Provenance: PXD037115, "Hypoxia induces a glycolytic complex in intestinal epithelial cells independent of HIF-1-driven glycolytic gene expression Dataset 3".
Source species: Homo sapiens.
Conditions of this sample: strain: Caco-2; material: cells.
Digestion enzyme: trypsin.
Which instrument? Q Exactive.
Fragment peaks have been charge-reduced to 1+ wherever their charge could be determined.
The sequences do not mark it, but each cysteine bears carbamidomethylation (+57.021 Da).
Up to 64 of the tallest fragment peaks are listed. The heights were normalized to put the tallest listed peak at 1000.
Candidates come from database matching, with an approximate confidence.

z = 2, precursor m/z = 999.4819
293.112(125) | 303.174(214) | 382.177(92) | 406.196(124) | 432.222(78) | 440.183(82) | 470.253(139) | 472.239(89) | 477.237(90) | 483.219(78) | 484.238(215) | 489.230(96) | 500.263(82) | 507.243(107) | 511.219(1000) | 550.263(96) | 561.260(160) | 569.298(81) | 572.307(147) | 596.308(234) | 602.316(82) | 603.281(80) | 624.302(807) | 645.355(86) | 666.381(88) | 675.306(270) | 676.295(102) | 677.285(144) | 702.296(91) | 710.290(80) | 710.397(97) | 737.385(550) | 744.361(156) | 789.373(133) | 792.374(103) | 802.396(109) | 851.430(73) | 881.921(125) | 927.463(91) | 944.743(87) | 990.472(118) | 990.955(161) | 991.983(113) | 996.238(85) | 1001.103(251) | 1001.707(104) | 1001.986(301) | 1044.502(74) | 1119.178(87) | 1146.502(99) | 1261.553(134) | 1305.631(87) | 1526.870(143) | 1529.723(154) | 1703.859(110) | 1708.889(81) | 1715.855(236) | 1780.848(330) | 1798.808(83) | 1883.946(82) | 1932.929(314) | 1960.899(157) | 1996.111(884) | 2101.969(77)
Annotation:
477.237: y4
624.302: y5
737.385: y6
851.430: y7
1261.553: b10
603.281: y10-NH3++
990.472: p-H2O++
990.955: p-NH3++
Likeliest peptide: LQKDCMEEINLFSENK
Conf.: probable
Elemental formula: C84H136N22O30S2
Precursor error: +12.9 ppm
Intensity explained: 18%
Cleavages seen: 4 of 15
Protein match: Nesprin-2 (SYNE2, Q8WXH0)
Position in protein: 5955-5970
Organism: Homo sapiens